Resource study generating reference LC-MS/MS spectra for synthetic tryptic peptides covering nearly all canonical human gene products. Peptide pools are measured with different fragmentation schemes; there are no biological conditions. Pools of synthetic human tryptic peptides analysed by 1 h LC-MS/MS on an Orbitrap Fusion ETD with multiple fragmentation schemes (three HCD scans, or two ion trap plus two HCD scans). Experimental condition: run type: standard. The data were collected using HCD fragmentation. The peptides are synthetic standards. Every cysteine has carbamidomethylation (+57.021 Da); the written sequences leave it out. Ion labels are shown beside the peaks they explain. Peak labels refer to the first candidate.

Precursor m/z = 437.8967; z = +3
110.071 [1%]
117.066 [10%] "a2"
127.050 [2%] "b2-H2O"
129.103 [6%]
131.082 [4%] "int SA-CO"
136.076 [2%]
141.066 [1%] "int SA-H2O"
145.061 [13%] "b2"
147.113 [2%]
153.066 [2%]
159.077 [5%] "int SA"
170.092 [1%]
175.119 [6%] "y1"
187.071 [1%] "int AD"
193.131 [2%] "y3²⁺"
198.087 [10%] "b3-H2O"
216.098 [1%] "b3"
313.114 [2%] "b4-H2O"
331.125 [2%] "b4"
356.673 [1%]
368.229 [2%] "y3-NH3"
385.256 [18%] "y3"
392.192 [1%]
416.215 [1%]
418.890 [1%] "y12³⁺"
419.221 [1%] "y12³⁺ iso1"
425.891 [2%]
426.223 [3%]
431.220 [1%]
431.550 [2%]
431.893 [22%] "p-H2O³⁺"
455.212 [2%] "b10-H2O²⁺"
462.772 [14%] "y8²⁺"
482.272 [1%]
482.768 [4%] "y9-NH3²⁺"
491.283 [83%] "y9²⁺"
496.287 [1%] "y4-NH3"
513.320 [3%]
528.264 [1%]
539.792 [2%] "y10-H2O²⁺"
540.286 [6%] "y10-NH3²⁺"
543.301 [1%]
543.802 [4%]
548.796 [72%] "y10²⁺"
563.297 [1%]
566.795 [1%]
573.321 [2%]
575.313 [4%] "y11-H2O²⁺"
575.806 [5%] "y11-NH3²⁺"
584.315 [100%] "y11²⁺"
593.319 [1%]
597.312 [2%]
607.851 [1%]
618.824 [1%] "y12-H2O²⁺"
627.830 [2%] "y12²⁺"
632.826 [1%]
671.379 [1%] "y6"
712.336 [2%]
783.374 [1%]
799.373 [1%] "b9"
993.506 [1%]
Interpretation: GSADGPRSAQPLR
Confidence: 99%
Could also be: none
Modified residues: none; Molecular formula: C53H90N20O19; Explained intensity: 89%; Bond coverage: 9 of 12; Order not fixed by the main ion series: P6-R7, S8-A9, P11-L12